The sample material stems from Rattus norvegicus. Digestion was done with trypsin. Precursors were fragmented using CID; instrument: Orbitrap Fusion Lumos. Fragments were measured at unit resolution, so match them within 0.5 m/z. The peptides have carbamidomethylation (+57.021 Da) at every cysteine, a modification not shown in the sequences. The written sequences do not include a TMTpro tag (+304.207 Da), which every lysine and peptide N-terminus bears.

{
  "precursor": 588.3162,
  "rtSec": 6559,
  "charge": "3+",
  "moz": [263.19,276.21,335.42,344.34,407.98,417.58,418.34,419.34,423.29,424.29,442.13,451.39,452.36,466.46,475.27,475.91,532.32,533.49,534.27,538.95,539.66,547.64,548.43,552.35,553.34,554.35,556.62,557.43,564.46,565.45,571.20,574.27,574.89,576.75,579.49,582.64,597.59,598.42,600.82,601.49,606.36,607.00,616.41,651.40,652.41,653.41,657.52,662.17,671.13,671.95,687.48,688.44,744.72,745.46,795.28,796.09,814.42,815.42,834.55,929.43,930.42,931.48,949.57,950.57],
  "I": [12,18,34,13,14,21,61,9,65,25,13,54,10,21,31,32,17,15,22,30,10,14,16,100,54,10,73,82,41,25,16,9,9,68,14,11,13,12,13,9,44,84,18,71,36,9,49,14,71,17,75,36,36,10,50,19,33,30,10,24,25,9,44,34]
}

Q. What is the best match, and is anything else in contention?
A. {"LPTAFDYVEFTR": "99%"}

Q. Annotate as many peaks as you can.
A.
276.21  y2
407.98  y6++
418.34  b1
419.34  b1 M+1
423.29  y3
424.29  y3 M+1
466.46  b6-H2O++
475.27  b6++
534.27  y4-H2O
538.95  y8++
552.35  y4
574.27  y9++
582.64  p-H2O+++
597.59  b8-H2O++
606.36  b8++
616.41  b3
651.40  y5
652.41  y5 M+1
671.13  b9++
687.48  b4
688.44  b4 M+1
744.72  b10++
795.28  b11++
814.42  y6
834.55  b5
929.43  y7
949.57  b6
950.57  b6 M+1

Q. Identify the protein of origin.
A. Spectrin alpha chain, non-erythrocytic 1 (Sptan1, P16086), residues 2456 to 2467 (not unique: other genes encoding it, 2).